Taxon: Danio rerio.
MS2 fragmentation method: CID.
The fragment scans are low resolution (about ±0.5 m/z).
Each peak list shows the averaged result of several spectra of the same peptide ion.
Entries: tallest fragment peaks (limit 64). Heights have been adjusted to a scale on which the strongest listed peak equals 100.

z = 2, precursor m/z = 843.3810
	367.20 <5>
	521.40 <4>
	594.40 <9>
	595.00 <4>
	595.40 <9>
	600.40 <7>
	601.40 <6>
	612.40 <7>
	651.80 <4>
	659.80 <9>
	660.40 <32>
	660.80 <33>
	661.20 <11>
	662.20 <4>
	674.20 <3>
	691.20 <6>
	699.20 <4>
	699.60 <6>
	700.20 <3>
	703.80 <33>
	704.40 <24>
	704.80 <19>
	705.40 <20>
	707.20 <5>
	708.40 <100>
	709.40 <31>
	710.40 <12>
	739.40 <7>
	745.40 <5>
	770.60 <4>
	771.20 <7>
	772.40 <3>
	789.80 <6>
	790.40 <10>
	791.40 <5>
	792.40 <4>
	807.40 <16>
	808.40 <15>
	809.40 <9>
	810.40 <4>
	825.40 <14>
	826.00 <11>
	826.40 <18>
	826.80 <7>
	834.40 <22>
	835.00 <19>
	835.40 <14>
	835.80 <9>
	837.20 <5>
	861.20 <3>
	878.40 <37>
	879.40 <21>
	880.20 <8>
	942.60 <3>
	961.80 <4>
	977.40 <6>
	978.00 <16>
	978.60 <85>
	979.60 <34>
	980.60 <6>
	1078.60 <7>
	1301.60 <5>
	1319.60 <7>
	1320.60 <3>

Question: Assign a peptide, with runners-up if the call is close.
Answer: Q[-17.0265]PASPGSTVAVNC[+57.0215]GSDR (firm)

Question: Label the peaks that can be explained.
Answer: b_4 = 367.20 | b_6 = 521.40 | y_5 = 594.40 | y_13^2+ = 660.80 | y_14^2+ = 703.80 | y_6 = 708.40 | y_15^2+ = 739.40 | b_9-H2O or y_7-NH3 = 790.40 | y_7 = 807.40 | p-H2O^2+ = 834.40 | y_8 = 878.40 | y_9 = 977.40 | b_11 = 978.60 | b_11 M+1 = 979.60 | y_10 = 1078.60 | y_13-H2O = 1301.60 | y_13 = 1319.60 | y_13 M+1 = 1320.60